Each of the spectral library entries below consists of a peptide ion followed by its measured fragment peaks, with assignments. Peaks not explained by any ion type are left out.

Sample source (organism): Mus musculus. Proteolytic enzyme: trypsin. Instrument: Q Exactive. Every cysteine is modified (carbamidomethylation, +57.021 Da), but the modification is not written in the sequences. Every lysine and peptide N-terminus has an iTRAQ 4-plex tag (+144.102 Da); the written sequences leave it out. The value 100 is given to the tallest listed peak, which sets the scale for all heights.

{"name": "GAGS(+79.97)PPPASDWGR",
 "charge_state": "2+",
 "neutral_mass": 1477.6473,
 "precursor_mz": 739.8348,
 "mz_values": [112.087,145.108,157.108,158.093,169.097,174.135,175.119,202.131,232.141,273.168,330.190,399.211,418.220,496.264,690.842,788.368,868.396,885.421,982.474],
 "intensity_values": [9,8,2,13,5,6,100,7,7,6,8,28,21,3,8,3,3,10,11],
 "ann": ["imm. R-NH3","intact tag","y1-H2O","y1-NH3","internal PA","a1","y1","b1","y2","b2","b3","b4-H3PO4","y3","b5-H3PO4","precursor-H3PO4 2+","y7","y8-NH3","y8","y9"]}
ID confidence: near certain